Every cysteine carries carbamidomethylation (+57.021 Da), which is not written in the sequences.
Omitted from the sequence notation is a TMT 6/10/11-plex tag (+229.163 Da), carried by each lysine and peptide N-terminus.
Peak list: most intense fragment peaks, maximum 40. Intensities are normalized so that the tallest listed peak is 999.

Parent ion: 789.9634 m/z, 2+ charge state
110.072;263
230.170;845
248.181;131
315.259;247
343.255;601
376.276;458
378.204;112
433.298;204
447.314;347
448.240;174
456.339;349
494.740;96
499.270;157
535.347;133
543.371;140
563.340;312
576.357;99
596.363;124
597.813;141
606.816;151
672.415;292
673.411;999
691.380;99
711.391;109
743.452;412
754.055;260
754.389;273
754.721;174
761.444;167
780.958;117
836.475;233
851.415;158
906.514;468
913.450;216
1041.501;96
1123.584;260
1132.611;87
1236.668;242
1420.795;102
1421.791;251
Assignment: IISQ[Deamidated]AYPEAK [near certain]
Elemental formula: C67[13C]8H121N13[15N]2O21; Calculated mass: 1577.9071 Da; Error: +3.3 ppm; Explained intensity: 61%; Stretches of unproven order: none
Assignments:
230.170,tag ion
315.259,a1
343.255,b1
376.276,y1
447.314,y2
456.339,b2
543.371,b3
576.357,y3
672.415,b4
673.411,y4
743.452,b5
780.958,prec-H2O 2+
836.475,y5
906.514,b6
1123.584,y8
1132.611,b8
1236.668,y9

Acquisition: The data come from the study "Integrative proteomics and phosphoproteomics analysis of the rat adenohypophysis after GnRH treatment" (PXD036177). The material is from Rattus norvegicus. Recorded for this sample: material: adenohypophysis; multiplexed conditions: negative control and GnRH (gonadorelin) treated. Enzyme used for proteolysis: trypsin. Peptides were fragmented with HCD and the spectra were recorded on Q Exactive HF.